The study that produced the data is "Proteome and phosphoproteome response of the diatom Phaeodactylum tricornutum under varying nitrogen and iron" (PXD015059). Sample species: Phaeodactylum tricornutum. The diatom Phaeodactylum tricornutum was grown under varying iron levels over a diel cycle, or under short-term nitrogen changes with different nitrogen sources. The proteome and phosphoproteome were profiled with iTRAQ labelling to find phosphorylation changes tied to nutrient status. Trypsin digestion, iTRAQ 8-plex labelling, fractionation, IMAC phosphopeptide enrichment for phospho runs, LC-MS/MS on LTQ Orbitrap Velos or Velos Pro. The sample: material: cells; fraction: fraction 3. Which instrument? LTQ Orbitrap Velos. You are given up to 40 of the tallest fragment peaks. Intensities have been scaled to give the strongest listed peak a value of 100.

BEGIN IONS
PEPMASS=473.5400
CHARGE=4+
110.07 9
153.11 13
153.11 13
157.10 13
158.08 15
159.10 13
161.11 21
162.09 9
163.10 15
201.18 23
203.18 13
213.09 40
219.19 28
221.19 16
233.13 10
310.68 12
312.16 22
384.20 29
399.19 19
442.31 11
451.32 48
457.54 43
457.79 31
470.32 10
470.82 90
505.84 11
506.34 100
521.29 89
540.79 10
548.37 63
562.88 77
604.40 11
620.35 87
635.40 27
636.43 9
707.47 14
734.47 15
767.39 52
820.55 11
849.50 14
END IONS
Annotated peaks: y4 2+ = 506.34, y3 2+ = 470.82, b2 = 521.29, b3 = 620.35, y5 2+ = 562.88, b4 = 767.39, y1 = 451.32, parent-CH4SO 4+ = 457.54, parent-CH4SO 4+ 13C = 457.79, y2 2+ = 442.31
Leading candidate: (itraq8)-TDVM(ox)LAGK(itraq8)K(itraq8)
Match confidence: very high
Also possible: none in contention
Molecular formula: C62[13C]21H147N20[15N]3O23S; Monoisotopic mass: 1890.1376 Da; Precursor mass error: -3.6 ppm; Precursor neutral mass: 1890.131 Da; Order not fixed by the main ion series: T1-D2